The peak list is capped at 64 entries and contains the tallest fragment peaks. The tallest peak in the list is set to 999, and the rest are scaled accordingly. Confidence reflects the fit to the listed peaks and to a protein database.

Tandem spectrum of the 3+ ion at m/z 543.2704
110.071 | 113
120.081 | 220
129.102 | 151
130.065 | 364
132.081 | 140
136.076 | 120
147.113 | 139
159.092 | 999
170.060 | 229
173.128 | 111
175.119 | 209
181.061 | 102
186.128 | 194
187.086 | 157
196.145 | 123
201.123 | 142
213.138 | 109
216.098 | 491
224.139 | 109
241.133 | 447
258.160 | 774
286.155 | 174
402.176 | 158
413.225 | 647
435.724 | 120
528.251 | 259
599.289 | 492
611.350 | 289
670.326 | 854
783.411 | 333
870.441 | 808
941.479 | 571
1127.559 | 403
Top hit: WVSQWASLAAN(+0.98)HTR 0.99
Calculated monoisotopic mass: 1626.7903 Da; Precursor error: -0.6 ppm; Bonds covered: 10 of 13; Source protein: Centrosomal protein of 170 kDa (CEP170, Q5SW79); Taxon: Homo sapiens; Observed mass: 1626.789 Da
Peak identities: immonium W = 159.092; y6 = 670.326; y8 = 870.441; a2 = 258.160; y3 = 413.225; y9 = 941.479; y5 = 599.289; int SQ = 216.098; y10 = 1127.559; y7 = 783.411; y4 = 528.251; y1 = 175.119; b2 = 286.155; int SQW = 402.176; int SL = 201.123; y8^2 = 435.724; immonium H = 110.071; int SL-CO = 173.128

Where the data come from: The sample under study is from Homo sapiens. Sample details: clinical group: histologically normal; time: adult; material: frontal cortex; extract: basic reversed-phase peptide fractionation; method: basic reversed-phase fractionation, LTQ Orbitrap Elite; fraction: 04. Digested with trypsin. Fragmentation = HCD.